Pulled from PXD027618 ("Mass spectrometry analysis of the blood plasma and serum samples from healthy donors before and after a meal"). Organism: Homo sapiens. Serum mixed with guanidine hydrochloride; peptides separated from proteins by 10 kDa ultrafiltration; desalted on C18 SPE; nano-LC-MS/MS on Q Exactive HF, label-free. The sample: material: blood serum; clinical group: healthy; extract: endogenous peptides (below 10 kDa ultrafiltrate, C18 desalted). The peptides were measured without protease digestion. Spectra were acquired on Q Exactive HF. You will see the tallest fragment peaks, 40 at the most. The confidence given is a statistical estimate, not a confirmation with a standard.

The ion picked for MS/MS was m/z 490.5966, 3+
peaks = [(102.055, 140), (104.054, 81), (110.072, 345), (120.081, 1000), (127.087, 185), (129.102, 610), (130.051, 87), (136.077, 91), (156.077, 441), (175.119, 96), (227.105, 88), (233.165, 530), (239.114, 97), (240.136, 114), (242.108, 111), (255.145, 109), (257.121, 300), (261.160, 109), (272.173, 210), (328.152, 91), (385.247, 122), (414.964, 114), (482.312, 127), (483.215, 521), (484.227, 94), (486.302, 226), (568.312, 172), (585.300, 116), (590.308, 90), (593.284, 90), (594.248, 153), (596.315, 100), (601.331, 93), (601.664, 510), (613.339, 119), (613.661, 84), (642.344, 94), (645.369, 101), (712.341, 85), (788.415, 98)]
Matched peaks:
156.077,y1 +H
257.121,y2 +T
483.215,y4 +PE
261.160,b2 +FL
645.369,b5 +QKQ
239.114,y2-18
594.248,y5-17
596.315,y10-18^2
233.165,a2
102.055,immonium E
110.072,immonium H
120.081,immonium F
Rank 1: FLQKQLTQPETH (90%)
Modifications: none | Formula: C66H104N18O20 | Theoretical neutral mass: 1468.7674 Da | Error: +0.4 ppm | Explained intensity: 48% | Organism: Homo sapiens | Order taken from the database: F1-L2, Q3-Q5, L6-Q8, P9-E10